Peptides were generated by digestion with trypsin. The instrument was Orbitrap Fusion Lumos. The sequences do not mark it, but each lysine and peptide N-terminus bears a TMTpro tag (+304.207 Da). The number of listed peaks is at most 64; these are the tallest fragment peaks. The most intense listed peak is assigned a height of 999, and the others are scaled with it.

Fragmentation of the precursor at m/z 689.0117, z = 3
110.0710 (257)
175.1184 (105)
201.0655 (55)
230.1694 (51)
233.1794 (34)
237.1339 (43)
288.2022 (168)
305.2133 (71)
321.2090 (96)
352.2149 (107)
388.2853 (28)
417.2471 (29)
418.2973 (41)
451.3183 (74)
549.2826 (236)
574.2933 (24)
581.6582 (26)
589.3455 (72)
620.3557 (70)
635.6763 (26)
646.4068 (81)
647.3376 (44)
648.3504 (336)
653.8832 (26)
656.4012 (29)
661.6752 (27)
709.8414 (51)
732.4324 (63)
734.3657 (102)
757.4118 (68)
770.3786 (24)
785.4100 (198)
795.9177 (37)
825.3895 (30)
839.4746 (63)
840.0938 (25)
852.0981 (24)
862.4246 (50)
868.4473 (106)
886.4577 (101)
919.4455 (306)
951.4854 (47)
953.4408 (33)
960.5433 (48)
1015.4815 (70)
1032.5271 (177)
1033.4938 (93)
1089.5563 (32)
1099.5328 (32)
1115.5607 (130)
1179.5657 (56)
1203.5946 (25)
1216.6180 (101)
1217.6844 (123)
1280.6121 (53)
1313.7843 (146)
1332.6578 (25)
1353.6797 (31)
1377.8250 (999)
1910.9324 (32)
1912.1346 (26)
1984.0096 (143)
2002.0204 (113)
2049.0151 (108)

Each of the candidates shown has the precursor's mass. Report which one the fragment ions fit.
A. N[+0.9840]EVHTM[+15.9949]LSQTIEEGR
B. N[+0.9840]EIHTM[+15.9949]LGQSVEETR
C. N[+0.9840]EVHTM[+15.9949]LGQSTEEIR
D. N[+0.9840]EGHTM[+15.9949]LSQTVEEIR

Option C.

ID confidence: 0.98
Fragment matches:
110.0710 immonium H
175.1184 y1
237.1339 int. VH
288.2022 y2
305.2133 cleaved tag
417.2471 y3
549.2826 b2
620.3557 a3
647.3376 y5
648.3504 b3
709.8414 b10^2
734.3657 y6
757.4118 a4
785.4100 b4
862.4246 y7
868.4473 b5-H2O
886.4577 b5
919.4455 y8
1015.4815 b6-H2O
1032.5271 y9
1033.4938 b6
1115.5607 y10-CH4SO
1179.5657 y10
1203.5946 b8
1216.6180 y11-CH4SO
1280.6121 y11
1353.6797 y12-CH4SO